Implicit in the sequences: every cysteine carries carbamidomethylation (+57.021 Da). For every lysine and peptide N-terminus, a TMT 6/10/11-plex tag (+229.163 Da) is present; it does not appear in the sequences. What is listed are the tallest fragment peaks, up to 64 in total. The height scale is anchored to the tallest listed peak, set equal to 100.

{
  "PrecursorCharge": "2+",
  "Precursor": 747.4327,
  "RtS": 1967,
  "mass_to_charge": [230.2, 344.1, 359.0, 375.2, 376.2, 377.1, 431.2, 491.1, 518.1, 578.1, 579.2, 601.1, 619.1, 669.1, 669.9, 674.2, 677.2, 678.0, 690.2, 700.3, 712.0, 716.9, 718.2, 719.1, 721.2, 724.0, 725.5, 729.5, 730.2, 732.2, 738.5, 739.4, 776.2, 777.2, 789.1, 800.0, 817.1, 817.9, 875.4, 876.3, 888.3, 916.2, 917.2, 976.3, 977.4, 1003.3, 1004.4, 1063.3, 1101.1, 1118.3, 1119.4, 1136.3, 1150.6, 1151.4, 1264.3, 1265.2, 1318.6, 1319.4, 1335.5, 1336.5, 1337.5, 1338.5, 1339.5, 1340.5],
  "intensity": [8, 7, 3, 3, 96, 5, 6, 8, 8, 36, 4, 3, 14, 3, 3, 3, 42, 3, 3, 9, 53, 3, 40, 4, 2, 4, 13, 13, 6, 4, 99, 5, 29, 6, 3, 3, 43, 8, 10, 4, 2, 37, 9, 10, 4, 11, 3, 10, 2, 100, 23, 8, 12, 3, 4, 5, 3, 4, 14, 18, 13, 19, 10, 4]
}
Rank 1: NSSTVVVSDK (prob. 0.99)
Modified residues: only the fixed ones; Molecular formula: C58[13C]8H114N14[15N]2O22; Monoisotopic mass: 1492.8503 Da; Mass error: +0.4 ppm; Explained intensity: 74%; Protein's organism: Mus musculus; Order not shown by the fragments: none
Fragment annotation: b9 at 1118.3 | parent-H2O^2 at 738.5 | y1 at 376.2 | b6 at 817.1 | y4 at 677.2 | b5 at 718.2 | b7 at 916.2 | y3 at 578.1 | y5 at 776.2 | b9 isotope at 1119.4 | b4 at 619.1 | y9 at 1150.6 | b8 at 1003.3 | y6 at 875.4 | y7 at 976.3 | y8 at 1063.3 | b7 isotope at 917.2 | b6 isotope at 817.9 | y2 at 491.1 | b3 at 518.1 | b1 at 344.1 | y5 isotope at 777.2 | y1 isotope at 377.1 | y3 isotope at 579.2 | y7 isotope at 977.4 | b5 isotope at 719.1 | y6 isotope at 876.3 | b8 isotope at 1004.4 | y1-NH3 at 359.0 | b4-H2O at 601.1 | a5 at 690.2 | y9 isotope at 1151.4 | y4 isotope at 678.0 | a7 at 888.3

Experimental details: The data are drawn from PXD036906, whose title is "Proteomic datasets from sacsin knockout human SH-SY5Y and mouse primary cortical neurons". Biological source: Mus musculus. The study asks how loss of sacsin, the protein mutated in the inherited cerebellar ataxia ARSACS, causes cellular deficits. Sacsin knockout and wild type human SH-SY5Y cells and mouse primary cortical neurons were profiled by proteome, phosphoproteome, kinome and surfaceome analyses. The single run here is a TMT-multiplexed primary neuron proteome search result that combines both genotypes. Digested with trypsin. The peptide ions were fragmented by CID. Fragment masses are of low resolution, good to about 0.5 m/z.